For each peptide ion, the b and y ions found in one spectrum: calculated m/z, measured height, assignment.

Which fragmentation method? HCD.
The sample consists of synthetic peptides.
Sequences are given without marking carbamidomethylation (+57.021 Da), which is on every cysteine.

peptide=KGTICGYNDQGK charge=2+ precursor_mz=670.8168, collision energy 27
147.113	25	y1
186.124	27	b2
204.134	72	y2
287.171	11	b3
332.193	86	y3
400.255	38	b4
447.220	17	y4
447.711	2	b8++
471.193	7	y8++
505.224	10	b9++
527.735	3	y9++
560.286	24	b5
561.263	23	y5
569.253	1	b10++
597.764	11	b11++
606.769	6	y11++
617.308	10	b6
724.326	9	y6
780.371	20	b7
781.348	53	y7
894.414	15	b8
941.378	78	y8
1009.441	100	b9
1054.462	18	y9
1137.499	41	b10
1155.510	16	y10
1194.521	22	b11
1212.531	69	y11

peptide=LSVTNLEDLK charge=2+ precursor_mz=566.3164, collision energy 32
147.113	9	y1
201.123	44	b2
260.197	26	y2
300.192	2	b3
375.224	16	y3
401.239	3	b4
416.724	2	y7++
466.258	2	y8++
504.266	18	y4
515.282	3	b5
617.350	16	y5
628.366	1	b6
731.393	36	y6
757.409	1	b7
832.441	100	y7
872.436	2	b8
931.509	52	y8
1018.542	57	y9

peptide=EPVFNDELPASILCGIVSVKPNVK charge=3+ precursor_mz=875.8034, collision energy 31
147.113	8	y1
227.103	8	b2
246.181	5	y2
326.171	8	b3
360.224	4	y3
386.240	7	y7++
435.774	10	y8++
457.277	100	y4
473.239	5	b4
492.316	3	y9++
520.827	6	y10++
585.372	41	y5
587.282	3	b5
600.842	15	y11++
657.384	9	y12++
684.440	14	y6
702.309	5	b6
757.442	9	y14++
771.472	57	y7
792.961	4	y15++
831.352	9	b7
841.487	98	y16++
870.541	63	y8
898.029	20	y17++
944.436	46	b8
962.550	4	y18++
983.625	10	y9
1020.064	7	y19++
1040.646	45	y10
1077.085	7	y20++
1112.526	5	b10
1133.593	1	b21++
1150.620	5	y21++
1199.558	12	b11
1200.677	51	y11
1312.642	6	b12
1313.761	31	y12
1425.726	3	b13
1426.845	6	y13
1513.877	6	y14
1584.914	3	y15
1681.967	16	y16

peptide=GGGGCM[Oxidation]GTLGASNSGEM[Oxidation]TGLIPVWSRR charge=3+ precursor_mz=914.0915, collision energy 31
115.050	2	b2
172.072	2	b3
175.119	13	y1
229.093	10	b4
302.669	6	y4++
389.124	11	b5
400.730	87	y6++
457.272	11	y7++
536.159	6	b6
542.325	7	y9++
592.849	6	y10++
593.181	2	b7
666.366	5	y11++
694.228	2	b8
759.398	3	y13++
800.453	2	y6
802.914	6	y14++
807.312	2	b9
859.936	8	y15++
903.452	28	y16++
938.970	26	y17++
967.481	100	y18++
1024.023	55	y19++
1074.547	24	y20++
1103.058	63	y21++
1176.575	16	y22++

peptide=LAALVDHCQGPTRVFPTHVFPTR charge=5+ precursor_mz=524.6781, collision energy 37
175.119	24	y1
185.128	57	b2
187.113	3	y3++
256.166	25	b3
260.648	1	y4++
276.167	3	y2
310.182	1	y5++
373.219	57	y3
378.711	18	y6++
429.235	2	y7++
477.761	5	y8++
506.933	1	b14+++
520.288	100	y4
537.963	2	y14+++
551.296	2	y9++
580.650	1	y15+++
619.356	63	y5
632.311	7	b12++
633.993	4	y16+++
679.679	17	y17+++
718.022	12	y18+++
751.044	5	y19+++
756.415	12	y6
777.931	6	y13++
788.739	2	y20+++
806.441	19	y14++
857.463	6	y7
870.471	14	y15++
950.486	26	y16++
954.516	12	y8
1019.015	2	y17++
1076.529	2	y18++
1101.584	3	y9
1263.615	1	b12

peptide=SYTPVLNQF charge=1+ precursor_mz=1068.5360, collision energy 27
166.086	1	y1
251.103	6	b2
294.145	17	y2
352.150	13	b3
408.188	16	y3
449.203	3	b4
521.272	17	y4
548.271	22	b5
620.340	1	y5
661.356	20	b6
717.393	100	y6
775.398	10	b7
818.441	18	y7
903.457	11	b8

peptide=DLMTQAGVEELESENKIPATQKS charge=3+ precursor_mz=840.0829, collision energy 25
106.050	1	y1
229.118	80	b2
234.145	9	y2
360.159	30	b3
362.203	2	y3
461.206	21	b4
463.251	5	y4
589.265	7	b5
601.822	4	y11++
631.341	62	y6
660.302	19	b6
666.344	3	y12++
722.886	3	y13++
744.425	6	y7
787.407	17	y14++
816.392	4	b8
851.928	21	y15++
901.463	8	y16++
929.973	95	y17++
944.454	2	b17++
965.492	100	y18++
986.563	4	y9
1029.521	46	y19++
1080.045	100	y20++
1145.565	40	y21++
1202.638	3	y11
1331.680	3	y12

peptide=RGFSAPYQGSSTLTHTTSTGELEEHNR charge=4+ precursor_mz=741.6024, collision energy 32
175.119	12	y1
289.162	6	y2
308.664	22	b6++
342.657	2	y5++
399.199	7	y6++
426.221	17	y3
448.230	6	b4
454.225	5	b8++
482.735	9	b9++
504.234	4	y13+++
519.267	100	b5
555.263	20	y4
616.320	5	b6
636.794	4	y11++
638.305	5	y17+++
684.306	23	y5
686.323	7	y19+++
687.318	10	y12++
755.848	12	y13++
779.383	35	b7
797.390	16	y6
806.372	11	y14++
846.410	3	b16++
862.914	4	y15++
907.442	10	b8
913.437	5	y16++
926.433	4	y7
956.953	5	y17++
964.464	5	b9
983.454	11	y8
1000.469	8	y18++
1028.980	22	y19++
1084.006	10	b21++
1084.502	25	y9
1171.534	6	y10
1174.541	4	y21++
1272.582	10	y11
1373.629	9	y12

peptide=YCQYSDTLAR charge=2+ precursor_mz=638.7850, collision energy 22
175.119	6	y1
246.156	10	y2
324.101	71	b2
359.240	3	y3
452.160	30	b3
460.288	9	y4
477.238	3	y8++
557.253	41	y9++
575.315	11	y5
615.223	13	b4
662.347	43	y6
817.282	3	b6
825.410	59	y7
953.469	100	y8
1031.414	4	b8
1113.499	4	y9